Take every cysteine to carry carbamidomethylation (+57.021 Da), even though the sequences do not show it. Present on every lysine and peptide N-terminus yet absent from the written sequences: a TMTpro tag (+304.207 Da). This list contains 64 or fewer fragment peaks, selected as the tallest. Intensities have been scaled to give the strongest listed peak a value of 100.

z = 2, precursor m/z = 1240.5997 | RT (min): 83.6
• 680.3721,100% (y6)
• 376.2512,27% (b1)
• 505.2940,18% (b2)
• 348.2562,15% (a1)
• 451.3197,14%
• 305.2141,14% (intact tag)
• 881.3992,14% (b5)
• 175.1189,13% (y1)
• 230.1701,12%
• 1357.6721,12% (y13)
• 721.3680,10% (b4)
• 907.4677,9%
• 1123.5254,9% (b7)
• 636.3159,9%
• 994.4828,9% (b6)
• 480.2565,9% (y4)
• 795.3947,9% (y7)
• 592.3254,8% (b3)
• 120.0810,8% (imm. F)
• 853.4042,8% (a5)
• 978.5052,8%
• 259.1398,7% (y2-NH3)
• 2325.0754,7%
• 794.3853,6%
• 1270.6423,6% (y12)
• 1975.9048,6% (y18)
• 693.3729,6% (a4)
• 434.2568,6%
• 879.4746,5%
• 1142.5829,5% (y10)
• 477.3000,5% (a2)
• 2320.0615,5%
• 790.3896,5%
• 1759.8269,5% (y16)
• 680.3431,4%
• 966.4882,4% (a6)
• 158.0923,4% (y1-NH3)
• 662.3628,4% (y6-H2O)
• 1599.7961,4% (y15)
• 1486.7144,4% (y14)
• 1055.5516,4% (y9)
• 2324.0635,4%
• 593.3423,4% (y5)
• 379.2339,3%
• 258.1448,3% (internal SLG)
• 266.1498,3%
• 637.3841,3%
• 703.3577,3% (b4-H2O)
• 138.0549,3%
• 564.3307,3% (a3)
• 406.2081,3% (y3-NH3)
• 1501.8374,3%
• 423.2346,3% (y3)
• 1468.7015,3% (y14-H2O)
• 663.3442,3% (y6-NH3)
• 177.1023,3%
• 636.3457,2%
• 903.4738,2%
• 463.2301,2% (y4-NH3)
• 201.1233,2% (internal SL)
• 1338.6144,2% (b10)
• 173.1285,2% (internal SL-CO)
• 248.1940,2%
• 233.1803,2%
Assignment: AESECLESGASFLDSLGFTR
Assignment confidence: almost certain
Mods: only the fixed ones
Calculated monoisotopic mass: 2479.1862 Da
Mass error: -0.5 ppm
Share of listed intensity explained: 76%
Protein match: Rho GTPase activating protein 32 (Arhgap32, A0ABK0LN08)
Position in protein: 832-851
Likely also present: ESDTGLAPPALWDLAADK, charge 2, m/z 1239.67; its peaks: y1 451.3197, b3 636.3159, y3 637.3841, b5 794.3853, b6 907.4677, b7 978.5052

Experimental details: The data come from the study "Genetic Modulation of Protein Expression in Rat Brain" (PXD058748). The sample was obtained from Rattus norvegicus. Whole brain lysed in urea, Lys-C and trypsin digestion, 11-plex or 16-plex TMT labelling, offline basic reversed-phase fractionation, acidic LC-MS/MS on Orbitrap Fusion. The digesting enzyme was trypsin. Acquisition: HCD on Orbitrap Fusion.